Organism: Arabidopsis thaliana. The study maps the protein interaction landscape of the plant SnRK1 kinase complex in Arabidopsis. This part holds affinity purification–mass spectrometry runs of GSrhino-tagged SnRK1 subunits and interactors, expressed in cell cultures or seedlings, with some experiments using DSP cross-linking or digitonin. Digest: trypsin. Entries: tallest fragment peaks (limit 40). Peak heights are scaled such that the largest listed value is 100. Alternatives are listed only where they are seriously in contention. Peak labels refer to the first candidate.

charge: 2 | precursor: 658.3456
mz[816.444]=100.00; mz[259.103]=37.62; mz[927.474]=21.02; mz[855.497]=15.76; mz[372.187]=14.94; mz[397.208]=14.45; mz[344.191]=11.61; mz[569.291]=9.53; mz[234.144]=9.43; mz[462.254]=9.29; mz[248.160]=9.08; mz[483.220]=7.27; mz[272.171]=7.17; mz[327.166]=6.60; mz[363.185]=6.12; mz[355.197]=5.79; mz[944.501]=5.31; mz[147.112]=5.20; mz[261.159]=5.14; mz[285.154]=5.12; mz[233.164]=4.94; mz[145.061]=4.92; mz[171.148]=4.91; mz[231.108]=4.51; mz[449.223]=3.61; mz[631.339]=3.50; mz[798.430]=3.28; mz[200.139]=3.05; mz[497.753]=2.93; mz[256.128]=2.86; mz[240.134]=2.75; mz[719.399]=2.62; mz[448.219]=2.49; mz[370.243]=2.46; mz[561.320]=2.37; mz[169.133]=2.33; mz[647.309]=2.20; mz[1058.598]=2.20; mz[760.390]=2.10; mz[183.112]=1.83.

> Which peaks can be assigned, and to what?
147.112 (y1 +K) | 248.160 (y2 +T) | 363.185 (y3 +D) | 462.254 (y4 +V) | 561.320 (y5 +V) | 719.399 (y7 +GT) | 816.444 (y8 +P) | 944.501 (y9 +Q) | 145.061 (b2 +SG) | 259.103 (b3 +N) | 372.187 (b4 +I) | 798.430 (y8-H2O) | 927.474 (y9-NH3) | 483.220 (b5-NH3) | 231.108 (a3) | 344.191 (a4) | 256.128 (int PGT) | 285.154 (int GNI) | 355.197 (int PGTV) | 569.291 (int PGTVVD)

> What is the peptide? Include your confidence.
SGNIQPGTVVDTK - 0.99

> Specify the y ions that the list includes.
y1, y2, y3, y4, y5, y7, y8 and y9.

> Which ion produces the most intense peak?
Assignment for m/z 816.444: y8, i.e. the last 8 residues (PGTVVDTK), charge 1+.

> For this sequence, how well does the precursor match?
The calculated m/z equals 658.3462; accordingly, the error equals -1.0 ppm.

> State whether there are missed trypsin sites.
Missed cleavages: none.